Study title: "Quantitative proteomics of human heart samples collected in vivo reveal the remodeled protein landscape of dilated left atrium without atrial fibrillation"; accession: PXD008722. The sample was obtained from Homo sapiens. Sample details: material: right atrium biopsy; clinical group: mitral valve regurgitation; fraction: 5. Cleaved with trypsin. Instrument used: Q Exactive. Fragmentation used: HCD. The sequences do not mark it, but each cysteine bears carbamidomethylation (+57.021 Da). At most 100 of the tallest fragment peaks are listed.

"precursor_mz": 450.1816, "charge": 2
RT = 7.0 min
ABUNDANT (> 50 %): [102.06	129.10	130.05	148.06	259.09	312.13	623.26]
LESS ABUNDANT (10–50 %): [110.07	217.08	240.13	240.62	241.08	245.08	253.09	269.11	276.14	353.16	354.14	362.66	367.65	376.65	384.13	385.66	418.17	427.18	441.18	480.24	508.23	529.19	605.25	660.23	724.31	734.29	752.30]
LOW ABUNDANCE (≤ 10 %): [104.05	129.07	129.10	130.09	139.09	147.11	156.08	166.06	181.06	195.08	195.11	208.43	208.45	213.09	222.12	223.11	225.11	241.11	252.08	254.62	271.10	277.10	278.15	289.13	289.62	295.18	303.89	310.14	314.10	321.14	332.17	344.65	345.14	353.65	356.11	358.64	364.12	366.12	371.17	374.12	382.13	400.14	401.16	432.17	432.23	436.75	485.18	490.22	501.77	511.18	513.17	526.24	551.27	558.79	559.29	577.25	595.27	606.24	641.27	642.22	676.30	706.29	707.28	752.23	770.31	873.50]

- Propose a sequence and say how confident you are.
  (pyro)-QKMHDEE (prob. 99%)

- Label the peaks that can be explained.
  y1 at 148.06, y2 at 277.10, y4 at 529.19, y5 at 660.23, b2 at 240.13, b3 at 371.17, b4 at 508.23, b4++ at 254.62, b5 at 623.26, b5++ at 312.13, b6 at 752.30, b6++ at 376.65, y1-H2O at 130.05, y2-H2O at 259.09, y3-H2O at 374.12, y4-H2O at 511.18, y5-H2O at 642.22, y6-H2O at 770.31, y6-H2O++ at 385.66, b2-H2O at 222.12, b2-NH3 at 223.11, b3-H2O at 353.16, b3-NH3 at 354.14, b4-H2O at 490.22, b5-H2O at 605.25, b5-NH3 at 606.24, b6-H2O at 734.29, b6-H2O++ at 367.65, a4 at 480.24, a5 at 595.27, a6 at 724.31, precursor-H2O++ at 441.18, DE-CO internal at 217.08, MH-CO internal at 241.11, DE internal at 245.08, HD internal at 253.09, MH internal at 269.11, HDE-H2O internal at 364.12, HDE internal at 382.13, MHD internal at 384.13, MHDE internal at 513.17, E immonium at 102.06, M immonium at 104.05, H immonium at 110.07

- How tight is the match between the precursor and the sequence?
  The computed m/z is 450.1818; the error is therefore -0.5 ppm.